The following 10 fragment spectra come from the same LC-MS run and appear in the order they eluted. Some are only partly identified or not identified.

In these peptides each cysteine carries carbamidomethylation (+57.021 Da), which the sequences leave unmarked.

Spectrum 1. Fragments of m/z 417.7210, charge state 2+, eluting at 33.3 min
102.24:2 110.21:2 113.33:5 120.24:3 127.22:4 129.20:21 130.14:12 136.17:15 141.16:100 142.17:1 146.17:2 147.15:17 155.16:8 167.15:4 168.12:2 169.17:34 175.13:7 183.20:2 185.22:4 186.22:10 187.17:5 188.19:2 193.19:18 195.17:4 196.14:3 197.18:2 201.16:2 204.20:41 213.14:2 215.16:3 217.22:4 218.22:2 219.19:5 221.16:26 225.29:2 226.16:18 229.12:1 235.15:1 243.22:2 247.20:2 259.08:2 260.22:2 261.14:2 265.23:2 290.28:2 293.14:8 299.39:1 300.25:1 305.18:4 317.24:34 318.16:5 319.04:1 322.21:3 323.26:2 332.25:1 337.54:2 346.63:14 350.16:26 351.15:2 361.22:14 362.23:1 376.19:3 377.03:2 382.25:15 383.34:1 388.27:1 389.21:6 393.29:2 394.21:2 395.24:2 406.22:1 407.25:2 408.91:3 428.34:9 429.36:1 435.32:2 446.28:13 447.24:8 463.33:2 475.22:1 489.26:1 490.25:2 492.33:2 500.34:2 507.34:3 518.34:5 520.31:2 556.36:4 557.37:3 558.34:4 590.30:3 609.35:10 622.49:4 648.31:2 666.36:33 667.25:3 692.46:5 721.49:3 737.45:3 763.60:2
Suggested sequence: [Delta:H(2)C(2)]-AAGYELGK - 90%
Precursor error: -1.0 ppm
Share of listed intensity explained: 55%
Cleavages seen: 7 of 7
Explained peaks: 141.16 (a2); 204.20 (y2); 169.17 (b2); 317.24 (y3); 666.36 (y6); 129.20 (y1-H2O); 226.16 (b3); 147.15 (y1); 136.17 (immonium Y); 361.22 (a4); 446.28 (y4); 186.22 (y2-H2O); 609.35 (y5); 428.34 (y4-H2O); 389.21 (b4); 518.34 (b5); 667.25 (y6 isotope); 737.45 (y7); 429.36 (y4-H2O isotope)

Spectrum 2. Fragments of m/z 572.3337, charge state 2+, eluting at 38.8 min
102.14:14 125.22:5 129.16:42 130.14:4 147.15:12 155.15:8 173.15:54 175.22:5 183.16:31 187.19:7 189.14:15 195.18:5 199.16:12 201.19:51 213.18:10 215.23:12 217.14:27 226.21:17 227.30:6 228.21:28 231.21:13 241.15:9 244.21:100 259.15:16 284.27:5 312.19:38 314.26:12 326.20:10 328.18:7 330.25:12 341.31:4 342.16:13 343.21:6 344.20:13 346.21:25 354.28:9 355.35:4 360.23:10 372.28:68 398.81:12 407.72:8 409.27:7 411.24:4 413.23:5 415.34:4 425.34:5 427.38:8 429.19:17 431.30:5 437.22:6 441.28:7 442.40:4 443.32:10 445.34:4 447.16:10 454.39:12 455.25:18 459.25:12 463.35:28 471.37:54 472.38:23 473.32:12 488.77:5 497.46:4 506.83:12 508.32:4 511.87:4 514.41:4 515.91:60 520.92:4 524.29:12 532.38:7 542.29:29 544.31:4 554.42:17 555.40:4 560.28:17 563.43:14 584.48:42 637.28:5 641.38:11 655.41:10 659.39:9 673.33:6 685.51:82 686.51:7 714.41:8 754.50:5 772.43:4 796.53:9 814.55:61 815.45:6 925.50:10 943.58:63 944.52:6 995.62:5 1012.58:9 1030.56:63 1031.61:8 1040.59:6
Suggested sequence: LSEETIVKPK - 99%
Precursor error: -1.6 ppm
Share of listed intensity explained: 64%
Cleavages seen: 9 of 9
Explained peaks: 244.21 (y2); 685.51 (y6); 372.28 (y3); 943.58 (y8); 1030.56 (y9); 814.55 (y7); 515.91 (y9++); 471.37 (y4); 173.15 (a2); 201.19 (b2); 129.16 (y1-H2O); 584.48 (y5); 312.19 (b3-H2O); 183.16 (b2-H2O); 542.29 (b5-H2O); 472.38 (y4 isotope); 226.21 (y2-H2O); 560.28 (b5); 563.43 (parent-H2O++); 459.25 (b4); 147.15 (y1); 454.39 (y4-NH3); 330.25 (b3); 655.41 (b6-H2O); 796.53 (y7-H2O); 354.28 (y3-H2O); 1012.58 (y9-H2O); 1031.61 (y9 isotope); 441.28 (b4-H2O); 686.51 (y6 isotope); 944.52 (y8 isotope); 815.45 (y7 isotope); 673.33 (b6); 431.30 (a4); 754.50 (b7-H2O); 772.43 (b7)

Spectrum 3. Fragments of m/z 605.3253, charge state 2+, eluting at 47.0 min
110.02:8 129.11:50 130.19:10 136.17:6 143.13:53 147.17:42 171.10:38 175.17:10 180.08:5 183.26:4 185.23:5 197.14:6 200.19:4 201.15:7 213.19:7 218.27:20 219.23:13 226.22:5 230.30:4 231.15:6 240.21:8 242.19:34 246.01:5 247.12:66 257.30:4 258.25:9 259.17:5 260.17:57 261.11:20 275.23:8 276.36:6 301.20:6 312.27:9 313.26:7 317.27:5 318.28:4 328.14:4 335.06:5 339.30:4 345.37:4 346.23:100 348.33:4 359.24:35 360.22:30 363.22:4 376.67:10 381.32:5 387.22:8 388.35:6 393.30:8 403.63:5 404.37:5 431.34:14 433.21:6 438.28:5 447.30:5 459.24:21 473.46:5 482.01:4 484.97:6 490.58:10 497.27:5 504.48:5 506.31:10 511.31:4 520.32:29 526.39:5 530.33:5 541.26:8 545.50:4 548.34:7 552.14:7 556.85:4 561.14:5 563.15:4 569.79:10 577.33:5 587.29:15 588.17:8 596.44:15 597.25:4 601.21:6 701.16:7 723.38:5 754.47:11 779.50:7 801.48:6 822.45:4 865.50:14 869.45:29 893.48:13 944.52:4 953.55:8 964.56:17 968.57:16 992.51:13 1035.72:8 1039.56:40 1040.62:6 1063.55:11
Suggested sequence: AVAVDSGVTAVAK, carrying a sodium ion in place of a proton (+21.982 Da) at an undetermined site - 90%
Explained peaks: 143.13 (a2); 129.11 (y1-H2O); 147.17 (y1); 1039.56 (y11); 171.10 (b2); 242.19 (b3); 520.32 (y11++); 869.45 (y9); 218.27 (y2); 964.56 (a11); 968.57 (y10); 596.44 (parent-H2O++); 865.50 (a10); 893.48 (b10); 992.51 (b11); 1063.55 (b12); 569.79 (y12++); 201.15 (y2-NH3); 1040.62 (y11 isotope); 317.27 (y3); 200.19 (y2-H2O); 822.45 (b9)

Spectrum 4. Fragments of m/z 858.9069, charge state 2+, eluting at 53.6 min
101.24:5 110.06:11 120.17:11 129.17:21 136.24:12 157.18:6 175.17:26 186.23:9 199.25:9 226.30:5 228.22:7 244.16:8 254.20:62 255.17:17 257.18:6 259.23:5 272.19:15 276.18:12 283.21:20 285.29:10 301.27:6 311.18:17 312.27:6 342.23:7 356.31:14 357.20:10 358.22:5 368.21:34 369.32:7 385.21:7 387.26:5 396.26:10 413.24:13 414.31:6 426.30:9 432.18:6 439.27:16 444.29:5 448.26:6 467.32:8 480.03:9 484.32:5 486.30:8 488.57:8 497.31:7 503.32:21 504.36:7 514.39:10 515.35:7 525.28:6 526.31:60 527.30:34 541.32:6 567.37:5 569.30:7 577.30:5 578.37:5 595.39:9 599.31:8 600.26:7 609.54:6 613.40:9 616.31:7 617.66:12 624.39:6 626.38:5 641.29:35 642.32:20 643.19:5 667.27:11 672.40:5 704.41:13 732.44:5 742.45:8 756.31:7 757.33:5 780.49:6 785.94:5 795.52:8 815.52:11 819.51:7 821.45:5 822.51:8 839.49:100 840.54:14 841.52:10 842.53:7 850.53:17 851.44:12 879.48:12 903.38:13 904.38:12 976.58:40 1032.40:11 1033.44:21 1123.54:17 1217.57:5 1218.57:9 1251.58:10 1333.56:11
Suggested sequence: GTLIDGKEFDN[Deamidated]SYTR - 95%
Precursor error: -0.6 ppm
Share of listed intensity explained: 26%
Cleavages seen: 11 of 14
Explained peaks: 254.20 (b3-H2O); 526.31 (y4); 641.29 (y5); 175.17 (y1); 439.27 (y3); 272.19 (b3); 903.38 (y7); 276.18 (y2); 136.24 (immonium Y); 1032.40 (y8); 667.27 (y11++ or b7-H2O); 120.17 (immonium F); 244.16 (a3); 385.21 (b4); 756.31 (y6); 157.18 (y1-H2O); 259.23 (y2-NH3); 1217.57 (y10)

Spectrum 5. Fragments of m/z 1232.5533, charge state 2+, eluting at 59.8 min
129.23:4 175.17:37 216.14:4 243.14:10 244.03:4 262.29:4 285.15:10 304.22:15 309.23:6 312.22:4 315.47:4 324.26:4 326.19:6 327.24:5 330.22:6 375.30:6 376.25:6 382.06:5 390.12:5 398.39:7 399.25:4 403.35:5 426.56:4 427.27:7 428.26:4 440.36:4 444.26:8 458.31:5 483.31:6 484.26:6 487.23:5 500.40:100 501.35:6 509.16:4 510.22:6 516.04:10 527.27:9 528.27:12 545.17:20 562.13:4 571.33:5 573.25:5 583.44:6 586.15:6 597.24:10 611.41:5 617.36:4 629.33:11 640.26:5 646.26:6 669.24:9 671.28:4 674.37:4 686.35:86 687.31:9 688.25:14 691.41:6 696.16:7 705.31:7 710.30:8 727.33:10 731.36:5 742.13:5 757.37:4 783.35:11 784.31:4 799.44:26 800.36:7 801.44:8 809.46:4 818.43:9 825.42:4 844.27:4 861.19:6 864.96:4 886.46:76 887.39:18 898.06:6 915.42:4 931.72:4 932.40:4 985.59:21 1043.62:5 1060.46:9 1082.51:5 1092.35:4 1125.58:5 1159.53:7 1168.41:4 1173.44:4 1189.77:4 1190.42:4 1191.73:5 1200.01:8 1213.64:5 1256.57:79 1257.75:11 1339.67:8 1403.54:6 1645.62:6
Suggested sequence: SNQNTCINQM[Oxidation]PCVSLGEPIER selected as M+1 - 98%
Share of listed intensity explained: 27%
Cleavages seen: 11 of 20
Explained peaks: 1256.57 (y11); 175.17 (y1); 545.17 (b5); 304.22 (y2); 688.25 (b6-NH3); 528.27 (b5-NH3); 1257.75 (y11 isotope); 1060.46 (b9); 818.43 (b7); 527.27 (b5-H2O); 444.26 (b4); 801.44 (b7-NH3); 427.27 (b4-NH3); 1159.53 (y10); 705.31 (b6); 330.22 (b3); 312.22 (b3-H2O); 915.42 (b8-NH3); 1190.42 (b10-NH3); 932.40 (b8)

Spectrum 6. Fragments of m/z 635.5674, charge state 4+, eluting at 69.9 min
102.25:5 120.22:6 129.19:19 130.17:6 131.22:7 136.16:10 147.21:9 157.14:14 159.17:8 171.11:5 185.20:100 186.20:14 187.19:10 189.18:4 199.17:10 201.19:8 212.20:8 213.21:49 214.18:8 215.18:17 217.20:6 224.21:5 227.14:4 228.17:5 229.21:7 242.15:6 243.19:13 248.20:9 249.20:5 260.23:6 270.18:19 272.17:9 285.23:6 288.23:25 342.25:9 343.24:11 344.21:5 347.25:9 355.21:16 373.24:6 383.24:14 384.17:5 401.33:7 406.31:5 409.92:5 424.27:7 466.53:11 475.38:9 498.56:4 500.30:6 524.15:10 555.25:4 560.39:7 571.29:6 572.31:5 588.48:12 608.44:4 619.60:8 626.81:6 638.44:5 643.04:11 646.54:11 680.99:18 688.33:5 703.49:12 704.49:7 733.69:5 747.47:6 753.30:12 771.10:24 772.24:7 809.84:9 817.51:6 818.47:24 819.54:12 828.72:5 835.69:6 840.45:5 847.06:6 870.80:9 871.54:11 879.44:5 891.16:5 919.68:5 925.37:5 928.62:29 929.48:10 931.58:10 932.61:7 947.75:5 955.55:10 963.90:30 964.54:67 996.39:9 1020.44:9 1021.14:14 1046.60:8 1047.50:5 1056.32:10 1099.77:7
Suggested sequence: VLESAIANAEHN[Deamidated]DGADIDDLKVTK - 60%; alternatively VLESAIAN[Deamidated]AEHNDGADIDDLKVTK - 25%
The doubt is over which residue is modified.
Explained peaks for the leading candidate: 185.20 (a2); 213.21 (b2); 963.90 (y18++); 928.62 (y17++); 818.47 (y7); 129.19 (y1-H2O); 680.99 (y19+++); 819.54 (y7 isotope); 588.48 (y5); 703.49 (y6); 871.54 (y16++); 466.53 (y8++); 931.58 (y8); 1056.32 (y20++); 248.20 (y2); 347.25 (y3); 147.21 (y1); 1020.44 (y19++); 475.38 (y4); 342.25 (b3); 1046.60 (y9); 932.61 (y8 isotope); 704.49 (y6 isotope); 747.47 (b15++); 500.30 (b5); 1047.50 (y9 isotope)

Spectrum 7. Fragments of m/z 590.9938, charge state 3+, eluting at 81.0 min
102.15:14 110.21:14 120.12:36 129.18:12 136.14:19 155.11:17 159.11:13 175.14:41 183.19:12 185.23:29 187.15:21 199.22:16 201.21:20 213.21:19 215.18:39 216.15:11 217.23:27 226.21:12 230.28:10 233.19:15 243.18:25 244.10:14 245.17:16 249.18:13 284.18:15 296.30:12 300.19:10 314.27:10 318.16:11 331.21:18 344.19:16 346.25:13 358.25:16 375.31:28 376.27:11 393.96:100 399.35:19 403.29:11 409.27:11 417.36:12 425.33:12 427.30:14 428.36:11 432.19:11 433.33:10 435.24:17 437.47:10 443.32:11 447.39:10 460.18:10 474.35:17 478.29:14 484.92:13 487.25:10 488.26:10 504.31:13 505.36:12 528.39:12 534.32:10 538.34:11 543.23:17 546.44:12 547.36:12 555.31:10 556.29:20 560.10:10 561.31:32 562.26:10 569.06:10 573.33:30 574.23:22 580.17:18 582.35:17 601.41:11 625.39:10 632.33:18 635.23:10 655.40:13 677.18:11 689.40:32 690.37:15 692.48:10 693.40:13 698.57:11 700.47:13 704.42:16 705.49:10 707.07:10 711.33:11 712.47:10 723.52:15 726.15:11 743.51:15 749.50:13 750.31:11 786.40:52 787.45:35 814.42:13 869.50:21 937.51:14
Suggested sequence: LVTLEVLSEPGASAIDR selected as M+1 - 99%
Share of listed intensity explained: 26%
Cleavages seen: 12 of 16
Explained peaks: 393.96 (y8++); 786.40 (y8); 175.14 (y1); 689.40 (y7); 561.31 (y5); 556.29 (b5); 213.21 (b2); 632.33 (y6); 474.35 (y4); 690.37 (y7 isotope); 427.30 (b4); 655.40 (b6); 403.29 (y3); 409.27 (b4-H2O); 538.34 (b5-H2O); 314.27 (b3); 562.26 (y5 isotope)

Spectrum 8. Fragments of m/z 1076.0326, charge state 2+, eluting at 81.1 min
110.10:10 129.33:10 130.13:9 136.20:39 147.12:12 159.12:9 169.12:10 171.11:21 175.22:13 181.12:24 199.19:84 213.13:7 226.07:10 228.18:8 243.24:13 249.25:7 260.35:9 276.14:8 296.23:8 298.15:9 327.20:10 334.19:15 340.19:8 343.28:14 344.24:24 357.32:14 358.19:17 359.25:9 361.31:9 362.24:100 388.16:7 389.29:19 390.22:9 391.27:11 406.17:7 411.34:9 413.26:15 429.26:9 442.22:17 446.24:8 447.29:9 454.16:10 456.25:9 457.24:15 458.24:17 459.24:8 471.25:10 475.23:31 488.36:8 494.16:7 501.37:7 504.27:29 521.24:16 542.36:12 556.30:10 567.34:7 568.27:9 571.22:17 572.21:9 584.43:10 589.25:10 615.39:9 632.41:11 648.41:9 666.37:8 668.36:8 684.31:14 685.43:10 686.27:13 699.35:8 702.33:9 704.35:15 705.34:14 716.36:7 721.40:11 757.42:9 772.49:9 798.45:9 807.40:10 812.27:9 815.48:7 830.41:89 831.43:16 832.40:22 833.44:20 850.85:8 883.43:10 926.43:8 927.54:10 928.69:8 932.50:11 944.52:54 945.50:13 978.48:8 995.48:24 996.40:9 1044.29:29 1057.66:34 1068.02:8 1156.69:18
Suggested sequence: [Acetyl]-VGYINDQYVLNPTQDELK - 85%
Precursor error: -1.2 ppm
Share of listed intensity explained: 53%
Cleavages seen: 15 of 17
Explained peaks: 362.24 (b3); 830.41 (y7); 199.19 (b2); 944.52 (y8); 136.20 (immonium Y); 1057.66 (y9); 475.23 (b4); 504.27 (y4); 181.12 (b2-H2O); 344.24 (b3-H2O); 995.48 (b8); 832.40 (b7); 171.11 (a2); 389.29 (y3); 1156.69 (y10); 831.43 (y7 isotope); 457.24 (b4-H2O); 334.19 (a3); 704.35 (b6); 945.50 (y8 isotope); 243.24 (y2-NH3); 686.27 (b6-H2O); 147.12 (y1); 632.41 (y5); 589.25 (b5); 447.29 (a4); 996.40 (b8 isotope); 260.35 (y2); 926.43 (y8-H2O); 978.48 (b8-NH3); 716.36 (y6-NH3); 815.48 (b7-NH3)

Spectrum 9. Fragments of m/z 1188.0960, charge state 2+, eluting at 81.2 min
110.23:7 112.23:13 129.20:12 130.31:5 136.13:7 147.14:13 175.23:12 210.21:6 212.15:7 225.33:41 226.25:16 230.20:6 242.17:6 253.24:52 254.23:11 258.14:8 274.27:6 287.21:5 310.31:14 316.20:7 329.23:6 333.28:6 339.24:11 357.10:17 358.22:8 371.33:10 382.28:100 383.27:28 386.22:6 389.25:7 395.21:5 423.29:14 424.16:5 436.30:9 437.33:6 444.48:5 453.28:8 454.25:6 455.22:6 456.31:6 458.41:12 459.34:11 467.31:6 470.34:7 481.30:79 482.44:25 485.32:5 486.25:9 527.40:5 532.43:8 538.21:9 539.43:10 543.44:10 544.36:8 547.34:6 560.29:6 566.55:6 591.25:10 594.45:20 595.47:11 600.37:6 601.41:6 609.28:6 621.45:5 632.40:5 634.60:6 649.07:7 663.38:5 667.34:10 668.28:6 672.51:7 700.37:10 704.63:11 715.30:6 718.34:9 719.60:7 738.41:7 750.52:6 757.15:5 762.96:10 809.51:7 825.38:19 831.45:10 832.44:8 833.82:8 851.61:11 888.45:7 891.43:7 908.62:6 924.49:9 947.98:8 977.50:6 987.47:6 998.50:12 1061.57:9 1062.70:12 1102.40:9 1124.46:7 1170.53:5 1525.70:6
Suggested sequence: [Delta:H(2)C(2)]-ILEVLQEPDNHHVSAEDLYK - 90%
Precursor error: -1.3 ppm
Share of listed intensity explained: 50%
Cleavages seen: 14 of 19
Explained peaks: 382.28 (b3); 481.30 (b4); 253.24 (b2); 225.33 (a2); 383.27 (b3 isotope); 482.44 (b4 isotope); 594.45 (b5); 825.38 (y7); 310.31 (y2); 423.29 (y3); 112.23 (a1); 147.14 (y1); 129.20 (y1-H2O); 851.61 (b7); 667.34 (y5); 762.96 (y13++); 924.49 (y8); 538.21 (y4); 1061.57 (y9); 947.98 (y16++); 453.28 (a4); 110.23 (immonium H); 738.41 (y6); 136.13 (immonium Y); 891.43 (y15++); 566.55 (a5); 668.28 (y5 isotope); 424.16 (y3 isotope)

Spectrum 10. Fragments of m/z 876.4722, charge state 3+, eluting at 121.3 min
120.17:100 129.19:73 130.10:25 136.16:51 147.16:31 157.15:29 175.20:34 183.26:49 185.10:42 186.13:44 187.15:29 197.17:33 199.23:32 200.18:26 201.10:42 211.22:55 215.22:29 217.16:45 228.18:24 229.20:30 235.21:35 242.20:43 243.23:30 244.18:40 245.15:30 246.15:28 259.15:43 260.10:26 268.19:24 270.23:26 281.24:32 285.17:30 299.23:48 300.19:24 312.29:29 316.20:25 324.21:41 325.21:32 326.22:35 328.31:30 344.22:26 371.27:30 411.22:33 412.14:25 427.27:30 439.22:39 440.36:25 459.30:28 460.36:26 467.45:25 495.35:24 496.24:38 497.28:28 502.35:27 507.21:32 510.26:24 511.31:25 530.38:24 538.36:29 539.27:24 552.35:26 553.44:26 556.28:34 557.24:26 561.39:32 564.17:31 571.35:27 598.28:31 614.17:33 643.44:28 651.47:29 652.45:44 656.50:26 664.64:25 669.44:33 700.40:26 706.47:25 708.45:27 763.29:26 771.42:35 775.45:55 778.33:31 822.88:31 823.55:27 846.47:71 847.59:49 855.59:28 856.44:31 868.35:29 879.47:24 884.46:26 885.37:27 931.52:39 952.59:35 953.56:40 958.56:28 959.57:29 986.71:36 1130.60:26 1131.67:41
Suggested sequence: LKAN[Deamidated]EVDLLEEELGNLATLTDVVK - 75%
Explained peaks: 129.19 (y1-H2O); 846.47 (y8); 775.45 (y7); 847.59 (y8 isotope); 242.20 (b2); 986.71 (y18++); 771.42 (b7); 561.39 (y5); 778.33 (b14++); 147.16 (y1); 285.17 (a3); 229.20 (y2-NH3); 959.57 (y9); 157.15 (b3++); 1130.60 (y11); 884.46 (b8); 656.50 (b6 or y6-H2O); 228.18 (y2-H2O)

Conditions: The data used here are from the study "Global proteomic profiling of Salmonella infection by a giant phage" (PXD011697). The sample: organism: Salmonella enterica serovar Typhimurium; material: cells; medium: M9CA medium with glucose. The proteins had been digested by trypsin. The measurements were made on Orbitrap Fusion Lumos. Fragment m/z values are accurate only to about 0.5.